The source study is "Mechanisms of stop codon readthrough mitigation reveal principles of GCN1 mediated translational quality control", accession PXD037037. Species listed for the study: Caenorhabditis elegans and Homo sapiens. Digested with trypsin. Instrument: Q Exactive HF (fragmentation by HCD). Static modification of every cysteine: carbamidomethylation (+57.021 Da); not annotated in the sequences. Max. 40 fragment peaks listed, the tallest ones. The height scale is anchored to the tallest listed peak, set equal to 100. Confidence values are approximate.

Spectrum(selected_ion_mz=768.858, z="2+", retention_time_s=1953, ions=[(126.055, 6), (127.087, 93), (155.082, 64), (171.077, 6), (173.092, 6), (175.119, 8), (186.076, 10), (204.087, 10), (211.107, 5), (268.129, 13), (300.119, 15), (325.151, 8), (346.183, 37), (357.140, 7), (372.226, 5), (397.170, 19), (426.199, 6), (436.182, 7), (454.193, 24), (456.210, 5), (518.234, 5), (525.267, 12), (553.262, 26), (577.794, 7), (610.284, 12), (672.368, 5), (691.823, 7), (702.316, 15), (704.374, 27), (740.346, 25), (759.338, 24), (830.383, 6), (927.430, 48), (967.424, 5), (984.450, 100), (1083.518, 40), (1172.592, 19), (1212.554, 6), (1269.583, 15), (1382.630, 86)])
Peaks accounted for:
* 175.119 = y1
* 346.183 = y3
* 518.234 = y5
* 702.316 = y7
* 759.338 = y8
* 830.383 = y9
* 927.430 = y10
* 984.450 = y11
* 1083.518 = y12
* 1212.554 = y13
* 1269.583 = y14
* 1382.630 = y15
* 691.823 = y15^2
* 740.346 = y16^2
* 155.082 = b2
* 268.129 = b3
* 325.151 = b4
* 454.193 = b5
* 553.262 = b6
* 610.284 = b7
* 967.424 = y11-17
* 436.182 = b5-18
* 127.087 = a2
* 426.199 = a5
* 525.267 = a6
* 171.077 = internal-P[Oxidation]G
* 211.107 = internal-PP[Oxidation]
* 300.119 = internal-P[Oxidation]GE
* 357.140 = internal-PSGD
* 397.170 = internal-PP[Oxidation]GE
* 456.210 = internal-P[Oxidation]GEVG
Possible identities:
1) GPP[Oxidation]GEVGPAGPSGDNGR, probability 90%
Modifications: oxidation on P3
Elemental formula: C62H97N21O25
Bonds covered: 13 of 16
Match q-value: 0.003
Species: Caenorhabditis elegans
Order not fixed by the main ion series: P11-S12, G13-D14, N15-G16